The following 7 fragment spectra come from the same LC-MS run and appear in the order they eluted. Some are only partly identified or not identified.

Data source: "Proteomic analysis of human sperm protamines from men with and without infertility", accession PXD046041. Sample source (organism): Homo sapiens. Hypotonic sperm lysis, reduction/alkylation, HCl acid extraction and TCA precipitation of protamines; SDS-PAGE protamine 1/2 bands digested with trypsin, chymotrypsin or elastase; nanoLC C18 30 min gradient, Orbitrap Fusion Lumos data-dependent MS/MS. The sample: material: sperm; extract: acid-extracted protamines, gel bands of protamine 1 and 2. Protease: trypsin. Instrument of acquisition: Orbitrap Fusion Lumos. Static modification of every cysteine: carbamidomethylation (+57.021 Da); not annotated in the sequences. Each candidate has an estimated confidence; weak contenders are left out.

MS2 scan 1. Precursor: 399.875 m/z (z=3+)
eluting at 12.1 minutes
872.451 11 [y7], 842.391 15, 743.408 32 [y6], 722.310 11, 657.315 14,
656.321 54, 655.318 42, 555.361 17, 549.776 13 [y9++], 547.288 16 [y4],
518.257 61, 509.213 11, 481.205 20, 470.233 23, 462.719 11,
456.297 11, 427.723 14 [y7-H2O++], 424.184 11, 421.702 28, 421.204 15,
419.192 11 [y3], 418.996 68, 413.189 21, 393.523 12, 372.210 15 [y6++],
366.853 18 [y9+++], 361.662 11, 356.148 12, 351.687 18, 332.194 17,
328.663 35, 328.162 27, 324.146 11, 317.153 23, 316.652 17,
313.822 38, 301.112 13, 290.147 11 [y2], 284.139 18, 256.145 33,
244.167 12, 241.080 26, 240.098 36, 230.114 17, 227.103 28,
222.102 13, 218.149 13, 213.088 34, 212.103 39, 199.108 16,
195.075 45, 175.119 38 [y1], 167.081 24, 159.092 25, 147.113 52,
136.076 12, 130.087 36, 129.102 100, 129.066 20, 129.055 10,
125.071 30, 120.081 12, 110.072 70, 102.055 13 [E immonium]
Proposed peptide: VPEQ(+0.98)PVKEDR [90%]
Modified residues: deamidation on Q4 | Explained intensity: 12% | Backbone bonds with an ion: 7 of 9 | Residues whose order the peaks leave open: P2-E3, P5-V6

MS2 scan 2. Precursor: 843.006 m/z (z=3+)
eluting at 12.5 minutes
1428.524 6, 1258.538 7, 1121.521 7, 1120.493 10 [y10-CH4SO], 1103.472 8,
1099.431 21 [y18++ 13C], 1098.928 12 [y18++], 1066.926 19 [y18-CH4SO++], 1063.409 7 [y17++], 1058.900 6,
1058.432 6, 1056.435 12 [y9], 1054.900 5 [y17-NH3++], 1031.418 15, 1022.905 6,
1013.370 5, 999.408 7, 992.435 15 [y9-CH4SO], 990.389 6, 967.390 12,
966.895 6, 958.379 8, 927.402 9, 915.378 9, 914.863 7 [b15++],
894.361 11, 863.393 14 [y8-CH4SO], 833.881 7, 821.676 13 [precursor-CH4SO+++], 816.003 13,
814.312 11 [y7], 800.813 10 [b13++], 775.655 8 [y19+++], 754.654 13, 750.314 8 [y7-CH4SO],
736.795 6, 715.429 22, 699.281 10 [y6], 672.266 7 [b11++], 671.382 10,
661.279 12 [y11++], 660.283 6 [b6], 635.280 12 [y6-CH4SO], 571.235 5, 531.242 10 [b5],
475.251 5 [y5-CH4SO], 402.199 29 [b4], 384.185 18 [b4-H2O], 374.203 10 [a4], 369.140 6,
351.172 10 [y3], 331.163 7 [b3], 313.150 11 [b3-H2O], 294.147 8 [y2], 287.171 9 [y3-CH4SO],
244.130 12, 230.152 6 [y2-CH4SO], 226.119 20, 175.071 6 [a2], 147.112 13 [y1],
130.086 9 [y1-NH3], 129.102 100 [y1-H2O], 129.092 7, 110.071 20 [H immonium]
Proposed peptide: SDKAEEQCQ(+0.98)EHQELDCTSGM(+15.99)K [60%]; else SDKAEEQ(+0.98)CQEHQELDCTSGM(+15.99)K [40%]

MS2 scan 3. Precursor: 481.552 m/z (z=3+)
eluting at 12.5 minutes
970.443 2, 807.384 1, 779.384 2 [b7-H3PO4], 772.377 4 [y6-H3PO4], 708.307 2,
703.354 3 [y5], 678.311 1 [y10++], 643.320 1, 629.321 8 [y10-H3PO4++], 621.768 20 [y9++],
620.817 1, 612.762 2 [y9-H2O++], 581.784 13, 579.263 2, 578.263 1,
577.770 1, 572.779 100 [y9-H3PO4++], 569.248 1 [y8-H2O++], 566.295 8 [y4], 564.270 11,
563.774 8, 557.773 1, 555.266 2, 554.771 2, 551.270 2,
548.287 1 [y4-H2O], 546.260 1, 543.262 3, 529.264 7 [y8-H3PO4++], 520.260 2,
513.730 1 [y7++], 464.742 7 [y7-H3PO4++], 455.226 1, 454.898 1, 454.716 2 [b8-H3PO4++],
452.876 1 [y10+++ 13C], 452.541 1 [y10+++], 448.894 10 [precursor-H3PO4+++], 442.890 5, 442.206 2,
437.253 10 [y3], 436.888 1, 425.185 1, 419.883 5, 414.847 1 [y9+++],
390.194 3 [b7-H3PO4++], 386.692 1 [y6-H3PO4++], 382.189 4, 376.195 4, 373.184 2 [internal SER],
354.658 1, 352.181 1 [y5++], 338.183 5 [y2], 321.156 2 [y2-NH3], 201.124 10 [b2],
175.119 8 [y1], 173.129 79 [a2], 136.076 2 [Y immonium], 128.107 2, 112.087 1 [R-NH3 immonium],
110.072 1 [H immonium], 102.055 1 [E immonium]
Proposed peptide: SLSERS(+79.97)HEVYR [99%]
Modified residues: phosphorylation on S6 | Explained intensity: 78% | Backbone bonds with an ion: 8 of 10 | Residues whose order the peaks leave open: S3-E4, R5-S6

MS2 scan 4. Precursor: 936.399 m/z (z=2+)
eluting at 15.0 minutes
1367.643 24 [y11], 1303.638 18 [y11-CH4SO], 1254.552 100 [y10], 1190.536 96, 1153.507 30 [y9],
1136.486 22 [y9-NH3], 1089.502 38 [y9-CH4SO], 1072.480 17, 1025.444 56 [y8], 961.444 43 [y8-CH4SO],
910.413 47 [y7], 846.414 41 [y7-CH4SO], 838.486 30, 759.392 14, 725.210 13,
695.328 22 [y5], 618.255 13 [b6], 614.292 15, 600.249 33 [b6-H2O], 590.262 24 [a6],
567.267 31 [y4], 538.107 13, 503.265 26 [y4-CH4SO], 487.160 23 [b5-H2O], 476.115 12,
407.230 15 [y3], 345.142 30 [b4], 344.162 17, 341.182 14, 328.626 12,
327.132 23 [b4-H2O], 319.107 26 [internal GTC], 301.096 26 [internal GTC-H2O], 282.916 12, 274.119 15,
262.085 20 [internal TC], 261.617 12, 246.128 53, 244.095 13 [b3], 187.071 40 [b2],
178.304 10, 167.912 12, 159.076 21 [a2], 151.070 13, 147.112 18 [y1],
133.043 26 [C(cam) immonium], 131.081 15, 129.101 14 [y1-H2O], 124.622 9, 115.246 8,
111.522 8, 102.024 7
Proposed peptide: GEGTCITQN(+0.98)SQQCM(+15.99)LK [98%]
Modified residues: deamidation on N9 and oxidation on M14 | Explained intensity: 67% | Backbone bonds with an ion: 12 of 15 | Residues whose order the peaks leave open: G1-E2, S10-Q11, M14-L15

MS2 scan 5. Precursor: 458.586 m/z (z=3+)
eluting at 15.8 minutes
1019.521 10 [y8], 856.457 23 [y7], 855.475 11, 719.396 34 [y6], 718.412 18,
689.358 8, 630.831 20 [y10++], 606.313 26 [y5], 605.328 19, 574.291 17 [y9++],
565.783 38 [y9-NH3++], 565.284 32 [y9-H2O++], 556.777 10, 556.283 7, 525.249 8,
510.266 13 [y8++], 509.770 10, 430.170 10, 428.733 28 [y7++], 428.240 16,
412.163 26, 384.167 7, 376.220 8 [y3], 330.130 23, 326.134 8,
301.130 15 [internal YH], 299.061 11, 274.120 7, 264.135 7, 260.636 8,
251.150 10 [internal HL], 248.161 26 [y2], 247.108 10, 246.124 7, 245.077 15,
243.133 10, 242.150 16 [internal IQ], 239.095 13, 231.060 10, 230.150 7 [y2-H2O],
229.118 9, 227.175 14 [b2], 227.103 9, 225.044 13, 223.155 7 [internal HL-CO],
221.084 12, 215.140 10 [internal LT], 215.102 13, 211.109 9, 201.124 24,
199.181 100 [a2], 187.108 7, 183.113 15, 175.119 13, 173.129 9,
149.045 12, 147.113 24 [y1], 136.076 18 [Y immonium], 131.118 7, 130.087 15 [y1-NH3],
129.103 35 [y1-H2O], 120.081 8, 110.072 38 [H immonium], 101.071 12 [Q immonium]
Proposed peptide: LIQYHLTQ(+0.98)QTK [75%]; else LIQ(+0.98)YHLTQQTK [10%]; else LIQYHLTQQ(+0.98)TK [5%]

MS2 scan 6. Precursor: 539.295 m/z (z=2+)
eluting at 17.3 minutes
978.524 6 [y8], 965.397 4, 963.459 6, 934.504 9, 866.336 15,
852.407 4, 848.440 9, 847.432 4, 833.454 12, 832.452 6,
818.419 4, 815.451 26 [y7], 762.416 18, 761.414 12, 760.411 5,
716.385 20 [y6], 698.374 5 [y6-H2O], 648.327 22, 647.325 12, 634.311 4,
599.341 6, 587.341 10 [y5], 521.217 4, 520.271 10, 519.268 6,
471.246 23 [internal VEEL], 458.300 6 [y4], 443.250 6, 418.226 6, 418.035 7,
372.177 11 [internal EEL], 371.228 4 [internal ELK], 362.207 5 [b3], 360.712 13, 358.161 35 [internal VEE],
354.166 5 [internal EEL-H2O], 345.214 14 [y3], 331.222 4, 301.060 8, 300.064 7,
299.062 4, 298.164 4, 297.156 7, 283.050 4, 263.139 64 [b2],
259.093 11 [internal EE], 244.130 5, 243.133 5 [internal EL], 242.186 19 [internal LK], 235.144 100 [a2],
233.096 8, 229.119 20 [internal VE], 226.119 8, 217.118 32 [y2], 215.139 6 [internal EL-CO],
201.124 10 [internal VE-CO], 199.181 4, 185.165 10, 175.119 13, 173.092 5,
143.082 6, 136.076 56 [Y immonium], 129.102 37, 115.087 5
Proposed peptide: VYVEELKPT [99%]
Modified residues: none | Explained intensity: 59% | Backbone bonds with an ion: 7 of 8 | Cleavage: one end was not made by the enzyme | Residues whose order the peaks leave open: P8-T9

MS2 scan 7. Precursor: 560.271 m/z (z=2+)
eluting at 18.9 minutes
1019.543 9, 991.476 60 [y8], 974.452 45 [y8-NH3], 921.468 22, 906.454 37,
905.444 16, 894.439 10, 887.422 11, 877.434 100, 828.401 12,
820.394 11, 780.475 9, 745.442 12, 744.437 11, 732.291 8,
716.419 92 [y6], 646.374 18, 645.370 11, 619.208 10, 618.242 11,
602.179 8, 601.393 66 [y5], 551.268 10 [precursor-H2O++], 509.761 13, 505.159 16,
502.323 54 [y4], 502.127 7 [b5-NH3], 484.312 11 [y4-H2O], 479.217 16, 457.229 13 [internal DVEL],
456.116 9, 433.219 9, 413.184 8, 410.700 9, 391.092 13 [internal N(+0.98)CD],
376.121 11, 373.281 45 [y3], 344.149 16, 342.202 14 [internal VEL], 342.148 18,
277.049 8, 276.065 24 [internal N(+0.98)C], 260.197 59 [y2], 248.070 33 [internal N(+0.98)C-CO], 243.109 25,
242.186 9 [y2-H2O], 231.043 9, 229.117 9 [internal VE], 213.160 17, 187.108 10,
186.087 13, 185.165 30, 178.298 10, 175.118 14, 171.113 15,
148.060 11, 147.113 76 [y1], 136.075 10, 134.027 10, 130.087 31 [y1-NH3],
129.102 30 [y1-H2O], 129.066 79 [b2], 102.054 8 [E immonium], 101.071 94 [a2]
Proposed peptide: GAN(+0.98)CDVELLK [45%]; else none of these [55%]